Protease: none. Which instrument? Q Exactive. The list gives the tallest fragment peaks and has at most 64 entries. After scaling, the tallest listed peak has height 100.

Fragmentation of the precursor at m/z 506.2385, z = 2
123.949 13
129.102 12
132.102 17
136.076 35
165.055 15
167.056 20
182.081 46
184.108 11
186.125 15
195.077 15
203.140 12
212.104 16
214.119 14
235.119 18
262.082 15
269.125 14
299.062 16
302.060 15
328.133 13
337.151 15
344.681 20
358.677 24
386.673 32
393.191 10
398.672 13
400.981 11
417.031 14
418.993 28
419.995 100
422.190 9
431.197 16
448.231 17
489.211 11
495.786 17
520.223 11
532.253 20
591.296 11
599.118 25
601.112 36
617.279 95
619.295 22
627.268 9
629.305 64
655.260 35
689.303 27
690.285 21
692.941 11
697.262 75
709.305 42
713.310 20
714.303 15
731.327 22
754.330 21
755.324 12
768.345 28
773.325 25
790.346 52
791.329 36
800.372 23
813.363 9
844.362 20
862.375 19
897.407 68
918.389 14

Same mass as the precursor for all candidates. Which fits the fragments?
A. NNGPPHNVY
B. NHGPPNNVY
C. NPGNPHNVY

C fits best. Matched b and y ions by option: 6 for A, 4 for B and 8 for C.

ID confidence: 0.99
Annotated peaks: 182.081 = y1, 532.253 = y4, 629.305 = y5, 800.372 = y7, 212.104 = b2, 269.125 = b3, 617.279 = b6, 731.327 = b7, 195.077 = b2-17, 713.310 = b7-18, 714.303 = b7-17, 813.363 = b8-17, 184.108 = a2, 448.231 = internal-PHNV, 136.076 = immonium Y